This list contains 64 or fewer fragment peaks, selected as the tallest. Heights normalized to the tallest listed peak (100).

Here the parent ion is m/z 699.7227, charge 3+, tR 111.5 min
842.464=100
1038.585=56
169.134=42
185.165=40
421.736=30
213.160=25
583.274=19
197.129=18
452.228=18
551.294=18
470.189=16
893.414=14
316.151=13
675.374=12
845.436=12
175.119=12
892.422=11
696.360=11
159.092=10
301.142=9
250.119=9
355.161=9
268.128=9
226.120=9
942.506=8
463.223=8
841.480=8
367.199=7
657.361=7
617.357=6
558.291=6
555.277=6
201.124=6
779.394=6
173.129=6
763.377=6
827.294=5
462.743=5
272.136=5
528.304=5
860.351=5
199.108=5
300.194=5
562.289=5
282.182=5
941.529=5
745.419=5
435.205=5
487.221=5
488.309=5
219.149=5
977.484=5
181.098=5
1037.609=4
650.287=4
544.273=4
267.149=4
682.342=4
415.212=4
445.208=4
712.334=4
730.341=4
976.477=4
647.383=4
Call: IVSLDFPTSVPVPQEN[Deamidated]LIK
P(correct): 95%
Calculated monoisotopic mass: 2096.1405 Da; Precursor error: +2.7 ppm; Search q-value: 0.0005; Neutral mass: 2096.146 Da; Residues the ladder does not order: I1-V2, L4-D5, P7-V10, P13-Q14, N16-K19
Annotation:
169.134 → internal-VP-CO
173.129 → internal-SL-CO
181.098 → internal-PT-H2O
185.165 → a_2+
197.129 → internal-VP
199.108 → internal-PT
201.124 → internal-SL
213.160 → b_2+
226.120 → internal-PQ
282.182 → b_3-H2O+
300.194 → b_3+
316.151 → internal-SLD
355.161 → internal-PQE
421.736 → y_7++
463.223 → internal-SLDF
470.189 → internal-PQEN[Deamidated]
488.309 → y_4+
528.304 → b_5+
583.274 → internal-PQEN[Deamidated]L
617.357 → y_5+
647.383 → a_6+
657.361 → b_6-H2O+
675.374 → b_6+
696.360 → internal-PQEN[Deamidated]LI
842.464 → y_7+
941.529 → y_8+
1038.585 → y_9+

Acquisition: Origin (species): Bombyx mori. Sample details: material: whole animal; time: egg, freshly laid (white); stage: egg. enzyme=trypsin. Instrument: Orbitrap Exploris 480; fragmentation: HCD.